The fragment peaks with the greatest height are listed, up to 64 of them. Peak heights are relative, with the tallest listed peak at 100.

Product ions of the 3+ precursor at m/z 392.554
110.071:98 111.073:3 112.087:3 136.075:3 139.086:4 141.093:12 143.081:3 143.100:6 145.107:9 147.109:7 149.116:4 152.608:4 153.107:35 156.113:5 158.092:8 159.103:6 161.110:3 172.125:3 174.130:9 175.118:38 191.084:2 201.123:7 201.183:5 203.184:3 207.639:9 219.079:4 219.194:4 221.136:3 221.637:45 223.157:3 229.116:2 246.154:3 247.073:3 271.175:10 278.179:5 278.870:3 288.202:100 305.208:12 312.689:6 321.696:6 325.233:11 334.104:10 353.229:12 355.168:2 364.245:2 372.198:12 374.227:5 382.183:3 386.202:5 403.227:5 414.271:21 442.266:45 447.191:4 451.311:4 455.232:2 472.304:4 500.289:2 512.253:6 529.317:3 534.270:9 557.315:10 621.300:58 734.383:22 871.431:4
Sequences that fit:
1. (+304.21)-HISMDLR [secure, 99%]
Modified residues: an iTRAQ 8-plex tag on the N-terminus
Monoisotopic mass: 1174.6435 Da
Explained intensity: 69%
Bond coverage: 6 of 6
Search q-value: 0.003
Organism: Phaeodactylum tricornutum
Measured neutral mass: 1174.640 Da
Order not fixed by the main ion series: none
What each peak is: 288.202 (y2), 110.071 (immonium H), 621.300 (y5), 442.266 (b1), 221.637 (b1^2), 175.118 (y1), 734.383 (y6), 414.271 (a1), 271.175 (y2-NH3), 334.104 (SMD internal), 534.270 (y4), 158.092 (y1-NH3), 201.123 (IS internal), 321.696 (b3^2), 312.689 (b3-H2O^2), 403.227 (y3), 386.202 (y3-NH3), 278.179 (b2^2), 447.191 (ISMD internal), 219.079 (SM internal), 112.087 (immonium R-NH3), 111.073 (immonium H 13C), 247.073 (MD internal), 229.116 (DL internal), 191.084 (SM-CO internal)

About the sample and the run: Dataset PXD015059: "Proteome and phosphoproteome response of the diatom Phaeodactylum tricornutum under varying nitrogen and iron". The sample was taken from Phaeodactylum tricornutum. Conditions of this sample: material: cells. The peptides result from digestion with trypsin. Mass spectrometer: LTQ Orbitrap Velos.